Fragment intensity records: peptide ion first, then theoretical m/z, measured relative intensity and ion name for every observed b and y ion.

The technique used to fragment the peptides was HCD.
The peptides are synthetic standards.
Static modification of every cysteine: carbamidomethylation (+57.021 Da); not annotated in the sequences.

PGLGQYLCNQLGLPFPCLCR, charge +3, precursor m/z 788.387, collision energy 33
    155.081 = 3 [b2+]
    175.119 = 6 [y1+]
    268.166 = 4 [b3+]
    325.187 = 3 [b4+]
    335.150 = 2 [y2+]
    353.162 = 14 [y5++]
    426.696 = 2 [y6++]
    448.234 = 3 [y3+]
    453.246 = 13 [b5+]
    475.223 = 4 [y7++]
    608.264 = 4 [y4+]
    616.309 = 11 [b6+]
    705.317 = 45 [y5+]
    729.393 = 15 [b7+]
    852.385 = 7 [y6+]
    889.424 = 8 [b8+]
    949.438 = 100 [y7+]
    1003.467 = 5 [b9+]
    1062.522 = 4 [y8+]
    1119.544 = 22 [y9+]
    1131.525 = 11 [b10+]
    1232.628 = 4 [y10+]
    1244.609 = 1 [b11+]
    1301.631 = 6 [b12+]
    1414.715 = 2 [b13+]

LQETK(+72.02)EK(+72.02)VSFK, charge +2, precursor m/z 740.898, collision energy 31
    147.113 = 19 [y1+]
    242.150 = 58 [b2+]
    294.181 = 14 [y2+]
    371.193 = 12 [b3+]
    381.213 = 32 [y3+]
    472.240 = 3 [b4+]
    480.282 = 23 [y4+]
    505.282 = 3 [y7++]
    555.806 = 2 [y8++]
    594.311 = 1 [b9++]
    680.398 = 14 [y5+]
    809.440 = 21 [y6+]
    1001.515 = 1 [b7+]
    1009.556 = 13 [y7+]
    1110.604 = 27 [y8+]
    1187.615 = 1 [b9+]
    1239.647 = 100 [y9+]
    1334.684 = 1 [b10+]
    1367.705 = 1 [y10+]

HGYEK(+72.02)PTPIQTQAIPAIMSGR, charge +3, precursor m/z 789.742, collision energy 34
    175.119 = 12 [y1+]
    195.088 = 3 [b2+]
    232.140 = 2 [y2+]
    319.172 = 2 [y3+]
    344.158 = 3 [b5++]
    358.151 = 2 [b3+]
    366.197 = 7 [y7++]
    443.209 = 3 [b7++]
    450.213 = 6 [y4+]
    487.194 = 7 [b4+]
    491.735 = 2 [b8++]
    548.277 = 3 [b9++]
    563.297 = 6 [y5+]
    612.306 = 2 [b10++]
    634.334 = 7 [y6+]
    662.830 = 3 [b11++]
    687.310 = 27 [b5+]
    731.387 = 100 [y7+]
    762.378 = 8 [b13++]
    784.362 = 2 [b6+]
    844.471 = 17 [y8+]
    885.410 = 26 [b7+]
    915.508 = 22 [y9+]
    1043.567 = 10 [y10+]
    1068.543 = 3 [b19++]
    1095.547 = 18 [b9+]
    1144.614 = 17 [y11+]
    1223.605 = 7 [b10+]
    1272.673 = 6 [y12+]
    1324.653 = 2 [b11+]
    1482.810 = 2 [y14+]
    1523.749 = 2 [b13+]
    1636.833 = 2 [b14+]

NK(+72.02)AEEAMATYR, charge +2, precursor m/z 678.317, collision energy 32
    175.119 = 48 [y1+]
    315.166 = 96 [b2+]
    321.157 = 13 [y5++]
    338.182 = 11 [y2+]
    358.167 = 2 [b6++]
    386.203 = 25 [b3+]
    421.197 = 3 [y7++]
    439.230 = 6 [y3+]
    510.267 = 14 [y4+]
    515.246 = 5 [b4+]
    641.308 = 12 [y5+]
    644.289 = 4 [b5+]
    712.345 = 31 [y6+]
    841.387 = 28 [y7+]
    846.366 = 2 [b7+]
    970.430 = 62 [y8+]
    1041.467 = 100 [y9+]
    1241.583 = 1 [y10+]

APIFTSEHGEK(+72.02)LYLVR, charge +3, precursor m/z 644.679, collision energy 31
    169.097 = 78 [b2+]
    175.119 = 95 [y1+]
    274.187 = 7 [y2+]
    282.181 = 23 [b3+]
    387.271 = 10 [y3+]
    550.335 = 9 [y4+]
    593.833 = 41 [y9++]
    617.329 = 13 [b6+]
    635.309 = 4 [b11++]
    663.419 = 22 [y5+]
    701.870 = 15 [y11++]
    752.394 = 68 [y12++]
    825.928 = 100 [y13++]
    863.535 = 9 [y6+]
    882.470 = 20 [y14++]
    930.996 = 7 [y15++]
    940.452 = 5 [b9+]
    1049.599 = 55 [y8+]
    1186.658 = 2 [y9+]
    1315.700 = 3 [y10+]

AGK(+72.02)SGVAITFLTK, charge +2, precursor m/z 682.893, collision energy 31
    129.066 = 9 [b2+]
    147.113 = 20 [y1+]
    248.160 = 20 [y2+]
    329.182 = 100 [b3+]
    361.245 = 14 [y3+]
    416.214 = 13 [b4+]
    473.235 = 9 [b5+]
    475.289 = 3 [y9++]
    508.313 = 13 [y4+]
    559.316 = 1 [b11++]
    572.304 = 7 [b6+]
    609.361 = 30 [y5+]
    618.864 = 2 [y11++]
    643.341 = 3 [b7+]
    647.374 = 3 [y12++]
    722.445 = 17 [y6+]
    756.425 = 1 [b8+]
    793.482 = 48 [y7+]
    857.473 = 2 [b9+]
    892.550 = 17 [y8+]
    949.572 = 46 [y9+]
    1036.604 = 66 [y10+]
    1236.720 = 2 [y11+]
    1293.741 = 1 [y12+]

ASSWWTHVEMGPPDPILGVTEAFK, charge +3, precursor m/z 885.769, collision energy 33
    147.113 = 27 [y1+]
    183.113 = 7 [y3++]
    294.181 = 15 [y2+]
    365.218 = 19 [y3+]
    494.261 = 12 [y4+]
    537.813 = 14 [y10++]
    595.309 = 29 [y5+]
    692.380 = 47 [y13++]
    694.377 = 12 [y6+]
    751.398 = 80 [y7+]
    786.411 = 4 [y15++]
    864.483 = 84 [y8+]
    896.412 = 25 [b16++]
    977.567 = 13 [y9+]
    981.464 = 42 [b18++]
    1019.519 = 7 [y19++]
    1074.619 = 100 [y10+]
    1081.522 = 39 [b20++]
    1084.485 = 6 [b9+]
    1189.646 = 15 [y11+]
    1215.525 = 14 [b10+]
    1286.699 = 49 [y12+]
    1383.752 = 9 [y13+]